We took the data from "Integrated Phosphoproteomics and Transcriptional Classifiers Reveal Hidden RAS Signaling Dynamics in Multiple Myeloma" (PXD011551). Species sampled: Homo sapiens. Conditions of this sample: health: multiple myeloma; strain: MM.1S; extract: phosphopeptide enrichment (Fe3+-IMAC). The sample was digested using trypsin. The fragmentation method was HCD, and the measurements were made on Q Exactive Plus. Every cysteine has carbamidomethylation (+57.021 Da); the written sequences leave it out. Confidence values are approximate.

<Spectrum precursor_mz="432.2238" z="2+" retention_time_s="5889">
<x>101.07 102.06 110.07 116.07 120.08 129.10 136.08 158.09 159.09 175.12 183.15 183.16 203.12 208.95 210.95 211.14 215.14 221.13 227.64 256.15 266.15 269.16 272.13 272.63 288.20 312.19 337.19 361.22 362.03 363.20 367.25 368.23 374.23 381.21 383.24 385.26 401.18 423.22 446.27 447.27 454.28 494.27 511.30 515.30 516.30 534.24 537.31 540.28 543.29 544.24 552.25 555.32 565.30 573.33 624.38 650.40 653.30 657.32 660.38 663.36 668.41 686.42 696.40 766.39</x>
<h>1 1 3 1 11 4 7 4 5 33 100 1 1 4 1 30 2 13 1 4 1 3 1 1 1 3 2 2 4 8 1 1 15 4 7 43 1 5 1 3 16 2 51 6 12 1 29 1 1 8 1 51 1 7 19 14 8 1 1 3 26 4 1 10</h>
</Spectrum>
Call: PLTS(+79.97)PLR (0.90)
Theoretical neutral mass: 862.4314 Da
Intensity explained: 57%
Bond coverage: 6 of 6
Precursor neutral mass: 862.433 Da
Residues the ladder does not order: none
Fragment ions: 175.12: y1; 288.20: y2; 385.26: y3; 552.25: y4; 653.30: y5; 766.39: y6; 211.14: b2; 312.19: b3; 158.09: y1-NH3; 367.25: y3-H2O; 368.23: y3-NH3; 454.28: y4-H3PO4; 534.24: y4-H2O; 227.64: y4-H3PO4++; 555.32: y5-H3PO4; 668.41: y6-H3PO4; 381.21: b4-H3PO4; 183.15: a2; 383.24: precursor-H3PO4++; 423.22: precursor-H2O++; 215.14: int(LT)